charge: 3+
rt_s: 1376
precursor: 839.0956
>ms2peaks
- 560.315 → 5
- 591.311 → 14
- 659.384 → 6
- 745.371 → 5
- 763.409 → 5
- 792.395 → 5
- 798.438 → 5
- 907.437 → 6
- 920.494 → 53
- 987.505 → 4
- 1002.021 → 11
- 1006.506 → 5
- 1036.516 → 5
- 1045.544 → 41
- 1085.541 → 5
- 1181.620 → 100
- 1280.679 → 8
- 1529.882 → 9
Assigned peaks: 745.37 y6; 987.51 y8; 1181.62 y10; 591.31 y10++; 1280.68 y11; 920.49 y16++; 1002.02 y17++; 1045.54 y18++
Call: DNPVSYPISYVVPPNKPEEDKK
Confidence: fairly high, 90%
Formula: C114H175N27O37
Intensity explained: 81%
Backbone bonds with an ion: 7 of 21
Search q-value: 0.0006

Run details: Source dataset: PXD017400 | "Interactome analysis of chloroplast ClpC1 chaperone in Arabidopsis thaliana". The sample analysed here came from Arabidopsis thaliana. Sample details: material: rosette leaf, StrepTactin affinity eluate. Proteins were digested with trypsin. These spectra were measured on Q Exactive.